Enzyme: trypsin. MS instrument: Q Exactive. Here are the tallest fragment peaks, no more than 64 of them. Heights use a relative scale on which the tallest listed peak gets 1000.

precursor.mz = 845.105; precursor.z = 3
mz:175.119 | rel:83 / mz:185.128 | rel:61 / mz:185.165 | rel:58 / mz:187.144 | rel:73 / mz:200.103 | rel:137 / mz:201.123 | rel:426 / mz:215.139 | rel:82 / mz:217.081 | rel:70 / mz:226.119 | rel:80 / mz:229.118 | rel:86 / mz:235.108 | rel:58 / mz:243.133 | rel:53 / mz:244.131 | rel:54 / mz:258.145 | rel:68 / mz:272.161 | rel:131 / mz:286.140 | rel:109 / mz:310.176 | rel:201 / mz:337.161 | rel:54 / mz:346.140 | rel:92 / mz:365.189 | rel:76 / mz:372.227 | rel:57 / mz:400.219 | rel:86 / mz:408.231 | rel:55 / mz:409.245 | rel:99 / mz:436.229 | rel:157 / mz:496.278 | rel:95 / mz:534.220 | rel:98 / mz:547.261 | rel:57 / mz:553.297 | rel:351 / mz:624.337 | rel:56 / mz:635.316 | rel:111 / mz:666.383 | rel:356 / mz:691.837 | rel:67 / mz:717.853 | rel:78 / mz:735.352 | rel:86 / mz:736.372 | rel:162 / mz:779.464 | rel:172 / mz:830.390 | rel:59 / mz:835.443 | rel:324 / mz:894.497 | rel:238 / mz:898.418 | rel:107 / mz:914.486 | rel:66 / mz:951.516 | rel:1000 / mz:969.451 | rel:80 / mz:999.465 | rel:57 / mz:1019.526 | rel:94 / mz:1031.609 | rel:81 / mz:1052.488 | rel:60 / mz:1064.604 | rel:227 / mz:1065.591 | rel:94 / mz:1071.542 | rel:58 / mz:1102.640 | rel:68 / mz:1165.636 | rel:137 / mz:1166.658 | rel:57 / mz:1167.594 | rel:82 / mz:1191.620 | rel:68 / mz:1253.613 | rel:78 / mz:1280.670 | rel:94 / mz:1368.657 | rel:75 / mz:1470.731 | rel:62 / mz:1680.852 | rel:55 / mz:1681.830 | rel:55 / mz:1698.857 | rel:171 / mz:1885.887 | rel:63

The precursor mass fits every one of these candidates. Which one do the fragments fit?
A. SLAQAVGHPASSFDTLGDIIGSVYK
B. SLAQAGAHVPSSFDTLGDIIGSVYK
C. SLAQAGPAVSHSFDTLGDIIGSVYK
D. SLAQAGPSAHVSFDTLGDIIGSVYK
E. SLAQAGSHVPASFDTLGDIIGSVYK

Choice B (SLAQAGAHVPSSFDTLGDIIGSVYK). Matched b and y ions: 18 for A, 21 for B, 18 for C, 18 for D and 18 for E.

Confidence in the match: secure, 99%
Fragment annotation:
310.176: y2
409.245: y3
496.278: y4
553.297: y5
666.383: y6
779.464: y7
894.497: y8
951.516: y9
1064.604: y10
1165.636: y11
1280.670: y12
1698.857: y16
201.123: b2
272.161: b3
400.219: b4
736.372: b8
835.443: b9
1019.526: b11
1253.613: b13
1368.657: b14
735.352: b15++
1680.852: y16-H2O
1681.830: y16-NH3
914.486: b10-H2O
372.227: a4
185.128: LA internal
187.144: TL-CO internal
200.103: AQ internal
215.139: TL internal
217.081: DT internal
226.119: GSV-H2O internal
229.118: DI internal
235.108: SF internal
244.131: GSV internal
258.145: IGS internal
286.140: LGD internal
337.161: AGAH internal
534.220: PSSFD internal